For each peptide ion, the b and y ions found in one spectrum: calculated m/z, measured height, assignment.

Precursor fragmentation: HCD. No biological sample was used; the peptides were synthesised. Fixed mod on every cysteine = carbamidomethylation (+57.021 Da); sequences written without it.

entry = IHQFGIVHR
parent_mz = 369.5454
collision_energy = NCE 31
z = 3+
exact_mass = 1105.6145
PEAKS
156.593[576] = y2 2+
175.119[10000] = y1
206.127[4172] = y3 2+
251.150[2817] = b2
262.669[212] = y4 2+
291.180[145] = y5 2+
292.153[1065] = b5 2+
312.178[6724] = y2
348.695[54] = b6 2+
364.714[189] = y6 2+
379.209[1237] = b3
411.246[7515] = y3
497.272[1605] = y8 2+
524.330[1161] = y4
526.277[492] = b4
581.352[989] = y5
583.299[3118] = b5
696.383[491] = b6
728.420[510] = y6
856.479[574] = y7

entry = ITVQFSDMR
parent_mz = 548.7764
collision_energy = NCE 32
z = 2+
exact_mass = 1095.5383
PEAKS
175.119[6030] = y1
215.139[10000] = b2
306.159[6265] = y2
314.207[242] = b3
392.176[1486] = y6 2+
421.186[503] = y3
442.266[481] = b4
508.218[2529] = y4
655.287[5122] = y5
676.366[717] = b6
783.345[5063] = y6
882.414[4424] = y7
983.461[2637] = y8

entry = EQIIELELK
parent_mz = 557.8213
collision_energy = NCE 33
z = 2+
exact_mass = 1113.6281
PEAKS
147.113[1517] = y1
258.108[4409] = b2
260.197[4048] = y2
371.193[659] = b3
372.729[298] = y6 2+
389.239[1742] = y3
429.271[83] = y7 2+
502.324[4204] = y4
631.366[9038] = y5
744.450[10000] = y6
857.534[6899] = y7
985.593[79] = y8

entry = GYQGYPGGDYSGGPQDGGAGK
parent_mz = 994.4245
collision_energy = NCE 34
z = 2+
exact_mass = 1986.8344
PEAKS
147.113[506] = y1
204.134[1290] = y2
221.092[2437] = b2
275.171[541] = y3
332.193[583] = y4
349.151[2371] = b3
389.214[3467] = y5
406.172[4402] = b4
504.241[1682] = y6
569.235[510] = b5
710.310[2649] = y16 2+
729.353[3076] = y8
786.374[2285] = y9
843.396[3533] = y10
930.428[3279] = y11
1093.491[2496] = y12
1208.518[582] = y13
1265.539[1287] = y14
1322.561[1586] = y15
1419.614[10000] = y16

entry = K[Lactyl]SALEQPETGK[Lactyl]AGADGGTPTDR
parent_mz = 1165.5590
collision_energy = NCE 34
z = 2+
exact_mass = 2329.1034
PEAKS
175.119[4136] = y1
288.155[2949] = b2
359.193[10000] = b3
472.277[2593] = b4
488.246[5708] = y4
703.337[6523] = y7
818.364[1953] = y8
946.422[4187] = y10
1017.460[1750] = y11
1274.597[2307] = y13
1375.645[2333] = y14
1601.740[8696] = y16
1858.841[1497] = y18

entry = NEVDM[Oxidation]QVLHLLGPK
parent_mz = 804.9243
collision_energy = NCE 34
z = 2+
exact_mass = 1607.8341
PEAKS
147.113[3550] = y1
244.093[10000] = b2
244.166[3625] = y2
301.187[5933] = y3
343.161[3064] = b3
414.271[2532] = y4
458.188[1482] = b4
527.355[1902] = y5
664.414[3831] = y6
683.382[1396] = y12 2+
777.498[5903] = y7
876.567[4343] = y8
1004.625[1842] = y9

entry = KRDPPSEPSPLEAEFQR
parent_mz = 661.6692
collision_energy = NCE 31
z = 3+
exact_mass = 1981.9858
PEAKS
175.119[4180] = y1
285.203[922] = b2
290.148[244] = y4 2+
297.672[345] = b5 2+
303.178[374] = y2
341.188[906] = b6 2+
400.230[4729] = b3
405.709[3003] = b7 2+
446.730[44] = y7 2+
450.246[1661] = y3
454.235[2971] = b8 2+
495.256[10000] = y8 2+
497.751[3352] = b9 2+
538.772[571] = y9 2+
546.278[635] = b10 2+
579.289[1450] = y4
587.299[2424] = y10 2+
602.820[515] = b11 2+
650.326[5728] = y5
667.341[1084] = b12 2+
681.368[1722] = b6
779.368[7100] = y6
792.389[1721] = y14 2+
810.410[8174] = b7
840.915[287] = b15 2+
892.452[2910] = y7
989.505[9761] = y8
994.495[3345] = b9
1076.537[2072] = y9
1173.590[1539] = y10
1204.632[23] = b11
1333.675[74] = b12
1389.664[161] = y12
1583.770[58] = y14

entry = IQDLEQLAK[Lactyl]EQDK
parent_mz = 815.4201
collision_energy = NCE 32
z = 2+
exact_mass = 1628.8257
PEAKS
147.113[1635] = y1
242.150[6387] = b2
262.140[2156] = y2
357.177[10000] = b3
390.198[1993] = y3
452.243[57] = y7 2+
470.261[1805] = b4
519.241[3677] = y4
556.303[67] = b9 2+
580.793[471] = y9 2+
599.304[2500] = b5
694.849[154] = y11 2+
719.357[5688] = y5
727.362[614] = b6
758.878[300] = y12 2+
790.394[8643] = y6
840.446[204] = b7
903.478[4966] = y7
911.483[570] = b8
1031.537[5000] = y8
1111.599[89] = b9
1160.579[5718] = y9
1240.642[177] = b10
1273.663[1801] = y10
1388.690[5688] = y11
1483.728[54] = b12
1516.749[23] = y12

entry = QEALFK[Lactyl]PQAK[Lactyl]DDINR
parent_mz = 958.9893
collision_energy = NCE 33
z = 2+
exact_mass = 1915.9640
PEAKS
175.119[543] = y1
258.108[792] = b2
289.162[263] = y2
329.146[1698] = b3
402.246[738] = y3
442.230[574] = b4
517.273[823] = y4
564.786[224] = y9 2+
589.298[203] = b5
632.300[307] = y5
664.844[307] = y10 2+
832.416[208] = y6
903.453[668] = y7
1031.512[146] = y8
1128.564[10000] = y9
1328.680[2302] = y10
1475.749[1934] = y11
1588.833[786] = y12
1659.870[311] = y13